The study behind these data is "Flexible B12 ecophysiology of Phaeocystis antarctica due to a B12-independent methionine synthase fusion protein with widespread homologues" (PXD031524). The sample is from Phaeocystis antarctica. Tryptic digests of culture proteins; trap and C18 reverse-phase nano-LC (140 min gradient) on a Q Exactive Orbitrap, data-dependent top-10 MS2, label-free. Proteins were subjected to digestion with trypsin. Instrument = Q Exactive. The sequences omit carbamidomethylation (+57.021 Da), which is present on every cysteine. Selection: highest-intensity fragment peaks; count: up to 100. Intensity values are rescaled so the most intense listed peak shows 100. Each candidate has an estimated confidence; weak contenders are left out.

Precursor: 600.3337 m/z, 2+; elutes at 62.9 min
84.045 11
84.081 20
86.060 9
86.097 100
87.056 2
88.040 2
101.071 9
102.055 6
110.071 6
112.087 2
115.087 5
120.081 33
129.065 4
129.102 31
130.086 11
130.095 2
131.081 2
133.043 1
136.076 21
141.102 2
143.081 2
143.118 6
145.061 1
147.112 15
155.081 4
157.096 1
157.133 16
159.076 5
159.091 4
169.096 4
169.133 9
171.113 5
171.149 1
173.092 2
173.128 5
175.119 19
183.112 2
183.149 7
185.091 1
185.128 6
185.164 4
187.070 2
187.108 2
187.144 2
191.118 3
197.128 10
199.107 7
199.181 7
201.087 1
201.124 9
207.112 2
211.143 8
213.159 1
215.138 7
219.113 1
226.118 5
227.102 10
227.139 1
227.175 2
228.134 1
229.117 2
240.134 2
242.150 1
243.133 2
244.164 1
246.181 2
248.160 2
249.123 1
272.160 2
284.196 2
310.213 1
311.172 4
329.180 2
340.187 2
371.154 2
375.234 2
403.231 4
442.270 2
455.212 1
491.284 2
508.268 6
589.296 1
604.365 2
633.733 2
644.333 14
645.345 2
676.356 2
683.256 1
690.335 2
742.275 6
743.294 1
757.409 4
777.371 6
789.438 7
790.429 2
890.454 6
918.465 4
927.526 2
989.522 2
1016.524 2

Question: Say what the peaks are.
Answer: 86.10 (immonium L/I); 88.04 (immonium D); 112.09 (immonium R-17); 175.12 (y1); 183.15 (a2); 211.14 (b2); 310.21 (b3); 403.23 (y3); 589.30 (y5); 690.34 (y6); 777.37 (y7); 890.45 (y8); 989.52 (y9)

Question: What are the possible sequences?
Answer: LPVLSTADLDR, 99%

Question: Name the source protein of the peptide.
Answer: Peptidase M16C associated domain-containing protein (PANT1444_LOCUS5199, A0A7S0E829), residues 548 to 558 (not unique: other genes encoding it, 1).

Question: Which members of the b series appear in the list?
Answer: b2 and b3.

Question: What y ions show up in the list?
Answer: y1, y3, y5, y6, y7, y8 and y9.